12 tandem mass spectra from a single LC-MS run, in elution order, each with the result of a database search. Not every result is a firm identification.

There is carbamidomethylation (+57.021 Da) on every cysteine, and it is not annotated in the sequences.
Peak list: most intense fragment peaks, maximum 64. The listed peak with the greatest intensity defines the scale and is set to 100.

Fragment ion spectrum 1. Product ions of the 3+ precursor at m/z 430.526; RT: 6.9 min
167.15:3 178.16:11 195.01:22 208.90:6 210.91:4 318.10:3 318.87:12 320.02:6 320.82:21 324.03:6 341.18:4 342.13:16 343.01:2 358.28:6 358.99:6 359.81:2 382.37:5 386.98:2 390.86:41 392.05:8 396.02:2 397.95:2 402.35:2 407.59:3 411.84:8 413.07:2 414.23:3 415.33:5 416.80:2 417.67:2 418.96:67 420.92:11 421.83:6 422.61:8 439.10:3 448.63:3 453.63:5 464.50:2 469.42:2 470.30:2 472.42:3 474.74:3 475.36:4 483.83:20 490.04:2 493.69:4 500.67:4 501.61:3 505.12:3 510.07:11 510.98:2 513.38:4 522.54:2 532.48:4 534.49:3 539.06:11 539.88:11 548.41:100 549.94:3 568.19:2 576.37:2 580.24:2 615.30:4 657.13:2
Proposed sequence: GHEADYNDRGR (fairly high)
Cleavages seen: 4 of 10
Order taken from the database: A4-D5, Y6-R11
Interpreted peaks:
- b2, 195.01
- b3, 324.03
- y6++, 390.86
- y10+++, 411.84
- y8++, 483.83
- b5, 510.07
- b5 iso1, 510.98
- y9++, 548.41

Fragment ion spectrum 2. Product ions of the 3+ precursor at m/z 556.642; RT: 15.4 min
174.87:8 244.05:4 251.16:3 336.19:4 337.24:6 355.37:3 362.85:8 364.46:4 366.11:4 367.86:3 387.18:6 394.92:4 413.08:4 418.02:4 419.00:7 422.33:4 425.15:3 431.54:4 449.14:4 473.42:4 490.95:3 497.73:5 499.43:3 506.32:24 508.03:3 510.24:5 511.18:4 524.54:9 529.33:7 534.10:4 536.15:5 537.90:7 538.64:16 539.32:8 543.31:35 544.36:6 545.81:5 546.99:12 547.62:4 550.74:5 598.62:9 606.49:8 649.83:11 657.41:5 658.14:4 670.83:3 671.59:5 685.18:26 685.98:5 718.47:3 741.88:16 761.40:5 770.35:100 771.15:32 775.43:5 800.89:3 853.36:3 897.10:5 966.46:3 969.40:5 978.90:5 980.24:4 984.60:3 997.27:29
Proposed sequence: KGIASAENPEKPLTGR (high)
Cleavages seen: 10 of 15
Order taken from the database: A6-E7, P9-E10, P12-G15
Interpreted peaks:
- y1, 174.87
- y8++, 449.14
- y9++, 506.32
- y5, 543.31
- y5 iso1, 544.36
- y11++, 606.49
- y12++, 649.83
- y13++, 685.18
- y14++, 741.88
- y15++, 770.35
- b10, 997.27

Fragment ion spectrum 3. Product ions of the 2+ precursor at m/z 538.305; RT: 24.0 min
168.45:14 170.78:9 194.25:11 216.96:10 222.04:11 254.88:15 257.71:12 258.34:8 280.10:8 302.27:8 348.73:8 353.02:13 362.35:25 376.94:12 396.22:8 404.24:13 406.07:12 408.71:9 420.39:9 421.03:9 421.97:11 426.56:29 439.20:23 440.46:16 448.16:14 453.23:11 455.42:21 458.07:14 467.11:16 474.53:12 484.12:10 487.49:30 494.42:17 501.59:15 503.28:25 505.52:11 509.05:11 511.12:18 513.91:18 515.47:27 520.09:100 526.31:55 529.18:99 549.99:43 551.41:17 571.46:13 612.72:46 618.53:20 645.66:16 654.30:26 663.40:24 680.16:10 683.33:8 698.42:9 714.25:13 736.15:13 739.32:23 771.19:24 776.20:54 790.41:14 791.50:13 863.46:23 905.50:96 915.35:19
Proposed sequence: GIEIISTGGTK (high)
Cleavages seen: 5 of 10
Order taken from the database: G1-I2, S6-T7, G8-K11
Interpreted peaks:
- y4, 362.35
- b5, 526.31
- parent-H2O++, 529.18
- y6, 549.99
- y7, 663.40
- b7, 714.25
- y8, 776.20
- y9, 905.50

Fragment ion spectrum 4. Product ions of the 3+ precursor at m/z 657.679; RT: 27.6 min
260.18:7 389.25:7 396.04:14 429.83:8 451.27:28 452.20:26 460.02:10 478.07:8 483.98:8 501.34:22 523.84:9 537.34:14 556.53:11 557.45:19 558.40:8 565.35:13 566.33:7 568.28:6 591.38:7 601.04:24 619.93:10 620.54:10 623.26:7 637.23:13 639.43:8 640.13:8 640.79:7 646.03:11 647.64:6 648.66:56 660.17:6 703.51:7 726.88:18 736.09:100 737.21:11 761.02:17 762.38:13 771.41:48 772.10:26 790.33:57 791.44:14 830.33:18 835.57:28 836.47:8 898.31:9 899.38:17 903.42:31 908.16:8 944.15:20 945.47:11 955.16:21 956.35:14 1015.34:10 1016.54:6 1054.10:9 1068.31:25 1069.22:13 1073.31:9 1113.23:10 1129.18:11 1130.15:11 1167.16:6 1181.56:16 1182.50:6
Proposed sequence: LGMKAPQTAGIIHSDFER (high)
Cleavages seen: 11 of 17
Order taken from the database: L1-M3, P6-Q7, T8-A9, G10-I11, F16-E17
Interpreted peaks:
- y3, 451.27
- b5, 501.34
- y9++, 537.34
- y15+++, 557.45
- b12++, 591.38
- y11++, 623.26
- b13++, 660.17
- b14++, 703.51
- y13++, 736.09
- b15++, 761.02
- y14++, 771.41
- y6, 790.33
- y6 iso1, 791.44
- y15++, 835.57
- b17++, 899.38
- y7, 903.42
- b12, 1181.56
- b12 iso1, 1182.50

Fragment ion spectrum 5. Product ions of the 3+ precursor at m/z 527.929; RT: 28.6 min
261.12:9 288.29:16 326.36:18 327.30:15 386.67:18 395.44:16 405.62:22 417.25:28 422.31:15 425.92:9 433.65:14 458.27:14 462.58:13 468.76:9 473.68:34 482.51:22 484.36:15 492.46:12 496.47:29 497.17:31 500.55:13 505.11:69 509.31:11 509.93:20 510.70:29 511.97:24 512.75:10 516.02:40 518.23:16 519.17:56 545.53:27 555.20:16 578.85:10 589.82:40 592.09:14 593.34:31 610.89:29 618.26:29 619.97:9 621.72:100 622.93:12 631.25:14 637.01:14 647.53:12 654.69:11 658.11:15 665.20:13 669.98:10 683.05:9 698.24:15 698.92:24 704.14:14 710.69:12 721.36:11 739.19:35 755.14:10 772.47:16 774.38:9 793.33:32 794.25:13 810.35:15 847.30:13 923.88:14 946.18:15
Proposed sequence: SGM(ox)GYVGAANLQELR (high)
Cleavages seen: 5 of 14
Order taken from the database: S1-A8, N10-L11, L14-R15
Interpreted peaks:
- y2, 288.29
- b9++, 405.62
- y3, 417.25
- y7++, 422.31
- b11++, 519.17
- b8, 739.19
- y6, 772.47
- b9, 810.35

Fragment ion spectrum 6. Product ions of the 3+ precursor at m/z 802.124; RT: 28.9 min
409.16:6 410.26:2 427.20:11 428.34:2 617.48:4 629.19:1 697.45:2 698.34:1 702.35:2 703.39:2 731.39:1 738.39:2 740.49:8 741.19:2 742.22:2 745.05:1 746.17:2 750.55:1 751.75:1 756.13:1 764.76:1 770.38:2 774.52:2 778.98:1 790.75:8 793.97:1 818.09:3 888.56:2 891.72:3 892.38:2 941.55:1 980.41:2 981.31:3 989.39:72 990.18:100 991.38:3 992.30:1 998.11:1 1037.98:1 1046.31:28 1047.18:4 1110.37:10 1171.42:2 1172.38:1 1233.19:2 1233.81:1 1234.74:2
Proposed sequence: GQKLPVFSGSGLPHKELAAQIAR (high)
Cleavages seen: 8 of 22
Order taken from the database: G1-Q2, P5-V6, S8-L12, P13-H14, K15-L17, A18-R23
Interpreted peaks:
- b4-H2O, 409.16
- b4-H2O iso1, 410.26
- b4, 427.20
- b4 iso1, 428.34
- y11++, 617.48
- b14++, 703.39
- y21+++, 740.49
- y16++, 818.09
- b17++, 888.56
- y17++, 891.72
- y19-H2O++, 980.41
- y19++, 989.39
- y20++, 1046.31
- y21++, 1110.37

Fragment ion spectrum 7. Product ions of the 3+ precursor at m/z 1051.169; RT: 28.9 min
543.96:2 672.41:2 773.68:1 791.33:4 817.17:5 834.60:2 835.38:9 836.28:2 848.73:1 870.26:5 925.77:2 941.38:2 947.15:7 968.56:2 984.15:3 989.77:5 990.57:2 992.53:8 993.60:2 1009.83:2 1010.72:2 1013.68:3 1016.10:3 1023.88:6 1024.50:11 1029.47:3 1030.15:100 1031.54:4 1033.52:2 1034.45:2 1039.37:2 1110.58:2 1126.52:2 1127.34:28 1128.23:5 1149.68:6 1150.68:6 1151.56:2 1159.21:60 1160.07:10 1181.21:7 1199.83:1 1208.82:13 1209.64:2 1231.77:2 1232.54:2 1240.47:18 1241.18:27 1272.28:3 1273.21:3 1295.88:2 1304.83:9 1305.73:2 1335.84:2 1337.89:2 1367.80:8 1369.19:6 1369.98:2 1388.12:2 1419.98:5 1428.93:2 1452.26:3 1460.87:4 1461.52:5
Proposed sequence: IAETEKYPHVTFFM(ox)NGGRHEPFEGEGR (fairly high)
Cleavages seen: 9 of 26
Order taken from the database: I1-T4, H9-V10, T11-E20, P21-E23, G24-E25, G26-R27
Interpreted peaks:
- b6, 672.41
- y7, 791.33
- b7, 835.38
- b7 iso1, 836.28
- y17++, 992.53
- y19++, 1110.58
- y20++, 1159.21
- b20++, 1181.21
- y21++, 1240.47
- y22++, 1304.83
- b23++, 1367.80
- y23++, 1369.19
- b25++, 1460.87

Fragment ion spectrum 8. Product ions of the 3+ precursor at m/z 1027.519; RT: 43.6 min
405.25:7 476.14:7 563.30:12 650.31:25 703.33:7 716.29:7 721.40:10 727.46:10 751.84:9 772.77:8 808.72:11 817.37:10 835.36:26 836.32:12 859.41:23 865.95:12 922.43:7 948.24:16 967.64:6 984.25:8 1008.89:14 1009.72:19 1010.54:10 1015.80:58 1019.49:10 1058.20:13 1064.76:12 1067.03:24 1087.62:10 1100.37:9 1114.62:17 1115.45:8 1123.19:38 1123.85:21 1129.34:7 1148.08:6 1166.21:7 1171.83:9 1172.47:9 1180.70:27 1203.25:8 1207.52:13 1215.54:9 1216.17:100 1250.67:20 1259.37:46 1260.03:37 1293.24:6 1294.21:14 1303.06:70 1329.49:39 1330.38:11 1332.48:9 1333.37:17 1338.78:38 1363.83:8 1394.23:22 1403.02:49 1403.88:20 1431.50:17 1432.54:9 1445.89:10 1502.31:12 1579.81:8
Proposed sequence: MIEEGVKGVEFIVANTDTQALNASSAETR (high)
Cleavages seen: 15 of 28
Order taken from the database: M1-I12, D17-T18, T28-R29
Interpreted peaks:
- y3, 405.25
- y4, 476.14
- y5, 563.30
- y6, 650.31
- y7-H2O, 703.33
- b13++, 716.29
- y7, 721.40
- b14++, 751.84
- b15++, 808.72
- y8-H2O, 817.37
- y8, 835.36
- y8 iso1, 836.32
- b16++, 859.41
- y17-H2O++, 865.95
- y18-H2O++, 922.43
- y9, 948.24
- b18++, 967.64
- y10, 1019.49
- b20-H2O++, 1058.20
- b20++, 1067.03
- b21-H2O++, 1114.62
- b21++, 1123.19
- y11-H2O, 1129.34
- b22++, 1180.70
- b23++, 1216.17
- b24-H2O++, 1250.67
- b24++, 1259.37
- b25-H2O++, 1294.21
- b25++, 1303.06
- b26-H2O++, 1329.49
- b12, 1332.48
- b26++, 1338.78
- b27-H2O++, 1394.23
- b27++, 1403.02
- b13, 1431.50
- b13 iso1, 1432.54

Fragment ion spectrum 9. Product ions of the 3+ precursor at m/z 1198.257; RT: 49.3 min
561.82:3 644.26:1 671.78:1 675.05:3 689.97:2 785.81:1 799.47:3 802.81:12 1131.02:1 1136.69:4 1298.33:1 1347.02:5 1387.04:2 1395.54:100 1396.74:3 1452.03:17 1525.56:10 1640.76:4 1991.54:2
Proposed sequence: AIQDDFLPPTIGFQVADEGCDLDYIPNVGREK (low)
Interpreted peaks:
- y7, 799.47
- b21-H2O++, 1136.69
- y24++, 1347.02
- y25++, 1395.54
- y26++, 1452.03
- y27++, 1525.56
- y29++, 1640.76

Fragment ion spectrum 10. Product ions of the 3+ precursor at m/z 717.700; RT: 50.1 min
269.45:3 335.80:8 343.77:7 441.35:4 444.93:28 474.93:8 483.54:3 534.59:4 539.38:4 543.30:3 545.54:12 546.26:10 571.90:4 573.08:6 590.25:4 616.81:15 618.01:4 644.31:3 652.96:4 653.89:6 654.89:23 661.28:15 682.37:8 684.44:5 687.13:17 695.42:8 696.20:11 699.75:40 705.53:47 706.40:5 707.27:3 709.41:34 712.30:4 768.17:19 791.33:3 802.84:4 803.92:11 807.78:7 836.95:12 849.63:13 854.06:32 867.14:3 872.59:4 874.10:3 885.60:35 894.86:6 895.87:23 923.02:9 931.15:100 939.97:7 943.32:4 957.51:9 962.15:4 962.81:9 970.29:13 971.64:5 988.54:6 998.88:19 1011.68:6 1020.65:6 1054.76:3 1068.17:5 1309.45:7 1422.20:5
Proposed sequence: M(ox)ANGIADDFVSTALLATTAPR (fairly high)
Cleavages seen: 3 of 20
Order taken from the database: M1-L15, T18-R21
Interpreted peaks:
- y5, 545.54
- y6, 616.81
- y6 iso1, 618.01
- b16++, 803.92
- b17++, 854.06

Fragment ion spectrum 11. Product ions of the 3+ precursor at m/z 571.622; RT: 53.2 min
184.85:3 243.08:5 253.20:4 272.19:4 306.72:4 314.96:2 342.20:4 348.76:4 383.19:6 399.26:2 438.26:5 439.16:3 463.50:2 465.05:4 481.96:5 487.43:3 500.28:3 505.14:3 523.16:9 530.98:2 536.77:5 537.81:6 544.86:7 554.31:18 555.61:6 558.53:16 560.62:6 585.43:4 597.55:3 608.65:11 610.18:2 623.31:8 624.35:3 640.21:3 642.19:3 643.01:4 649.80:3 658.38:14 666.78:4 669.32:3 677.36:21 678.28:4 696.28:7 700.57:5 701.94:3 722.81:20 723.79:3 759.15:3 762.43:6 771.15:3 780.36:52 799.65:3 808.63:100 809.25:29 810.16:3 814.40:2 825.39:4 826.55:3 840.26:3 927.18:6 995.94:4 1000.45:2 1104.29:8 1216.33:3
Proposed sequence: AGNVANLFTEVESSFK (fairly high)
Cleavages seen: 6 of 15
Order taken from the database: A1-N3, A5-L7, F8-T9, E12-K16
Interpreted peaks:
- b3, 243.08
- b4, 342.20
- b11++, 558.53
- b7, 640.21
- y12-H2O++, 677.36
- y6, 696.28
- y7, 825.39

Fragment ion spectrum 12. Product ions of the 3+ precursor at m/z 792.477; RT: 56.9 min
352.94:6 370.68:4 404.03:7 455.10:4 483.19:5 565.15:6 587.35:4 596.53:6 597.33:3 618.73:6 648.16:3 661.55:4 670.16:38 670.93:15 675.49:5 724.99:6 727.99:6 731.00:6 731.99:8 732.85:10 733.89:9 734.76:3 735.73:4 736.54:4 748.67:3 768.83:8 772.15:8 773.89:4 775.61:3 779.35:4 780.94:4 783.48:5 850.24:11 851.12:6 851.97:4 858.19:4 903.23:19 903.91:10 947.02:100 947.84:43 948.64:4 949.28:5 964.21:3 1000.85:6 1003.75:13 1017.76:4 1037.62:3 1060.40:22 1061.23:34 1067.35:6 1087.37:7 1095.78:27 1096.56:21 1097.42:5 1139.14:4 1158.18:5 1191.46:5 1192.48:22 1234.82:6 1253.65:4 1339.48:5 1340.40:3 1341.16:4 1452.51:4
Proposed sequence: ALANISDDILLLSPVILEPIKK (fairly high)
Cleavages seen: 7 of 21
Order taken from the database: A1-A3, D7-I9, L11-S13, P14-K22
Interpreted peaks:
- b5, 483.19
- b13++, 670.16
- y12++, 675.49
- y13++, 731.99
- b15++ or y21+++, 768.83
- y16++, 903.91
- y17++, 947.02
- y18++, 1003.75
- y19++, 1060.40

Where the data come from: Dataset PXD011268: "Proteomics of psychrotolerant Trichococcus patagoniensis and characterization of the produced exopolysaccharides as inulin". The sample was obtained from Trichococcus patagoniensis. The proteins had been digested by trypsin. Measured on LTQ Orbitrap (CID). Fragment masses are of low resolution, good to about 0.5 m/z.